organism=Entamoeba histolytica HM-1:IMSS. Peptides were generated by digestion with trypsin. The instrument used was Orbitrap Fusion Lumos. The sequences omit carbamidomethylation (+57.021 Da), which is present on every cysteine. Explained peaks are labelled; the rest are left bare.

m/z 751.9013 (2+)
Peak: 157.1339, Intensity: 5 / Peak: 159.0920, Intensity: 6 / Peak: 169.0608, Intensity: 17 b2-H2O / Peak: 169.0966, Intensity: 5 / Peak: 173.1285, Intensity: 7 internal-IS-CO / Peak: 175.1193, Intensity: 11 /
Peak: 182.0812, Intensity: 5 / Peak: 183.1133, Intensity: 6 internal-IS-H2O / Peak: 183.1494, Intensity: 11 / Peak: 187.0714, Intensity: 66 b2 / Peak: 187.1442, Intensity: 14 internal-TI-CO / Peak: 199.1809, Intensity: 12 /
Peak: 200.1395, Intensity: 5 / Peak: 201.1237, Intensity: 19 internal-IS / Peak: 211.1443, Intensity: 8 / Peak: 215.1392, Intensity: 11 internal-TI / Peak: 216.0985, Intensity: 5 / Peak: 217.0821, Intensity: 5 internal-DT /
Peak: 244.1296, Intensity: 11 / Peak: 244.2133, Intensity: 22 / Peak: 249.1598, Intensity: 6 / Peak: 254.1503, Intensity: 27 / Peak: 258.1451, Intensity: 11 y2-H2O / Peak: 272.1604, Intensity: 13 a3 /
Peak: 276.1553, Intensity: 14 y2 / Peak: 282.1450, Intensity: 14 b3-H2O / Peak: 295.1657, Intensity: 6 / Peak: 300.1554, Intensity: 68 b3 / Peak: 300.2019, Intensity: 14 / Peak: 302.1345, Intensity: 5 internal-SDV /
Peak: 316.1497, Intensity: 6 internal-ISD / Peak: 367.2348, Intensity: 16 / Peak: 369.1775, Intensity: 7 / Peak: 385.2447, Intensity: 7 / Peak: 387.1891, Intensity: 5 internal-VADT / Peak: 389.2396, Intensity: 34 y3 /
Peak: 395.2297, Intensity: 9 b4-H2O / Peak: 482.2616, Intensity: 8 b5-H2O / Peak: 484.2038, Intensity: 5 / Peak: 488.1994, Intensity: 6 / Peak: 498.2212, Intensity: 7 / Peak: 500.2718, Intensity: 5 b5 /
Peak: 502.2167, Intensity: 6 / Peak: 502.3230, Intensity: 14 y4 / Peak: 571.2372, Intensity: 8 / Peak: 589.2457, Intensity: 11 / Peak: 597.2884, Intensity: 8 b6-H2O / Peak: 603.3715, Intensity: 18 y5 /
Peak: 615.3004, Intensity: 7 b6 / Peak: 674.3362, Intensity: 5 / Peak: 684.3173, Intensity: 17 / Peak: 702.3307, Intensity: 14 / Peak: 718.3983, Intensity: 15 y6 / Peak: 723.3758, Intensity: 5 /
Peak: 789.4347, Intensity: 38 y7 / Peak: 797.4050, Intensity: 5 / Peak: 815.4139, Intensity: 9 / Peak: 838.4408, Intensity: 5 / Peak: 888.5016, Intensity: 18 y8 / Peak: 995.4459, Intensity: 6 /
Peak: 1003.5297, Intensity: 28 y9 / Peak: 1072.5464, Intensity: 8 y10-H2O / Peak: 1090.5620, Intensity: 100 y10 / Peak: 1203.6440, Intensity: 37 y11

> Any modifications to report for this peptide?
None.

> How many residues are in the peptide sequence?
Number of residues: 14.

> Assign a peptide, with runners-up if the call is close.
EGIISDVADTIIEK (99%)

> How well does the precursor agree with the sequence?
m/z (calc) = 751.9011; error = +0.3 ppm.

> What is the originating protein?
Sec1 family domain containing protein (EHI_008160, B1N319), residues 292 to 305.

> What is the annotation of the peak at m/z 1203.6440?
m/z 1203.6440 is identified as y11, representing the last 11 residues (ISDVADTIIEK), charge 1+.

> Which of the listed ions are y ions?
y2, y3, y4, y5, y6, y7, y8, y9, y10 and y11.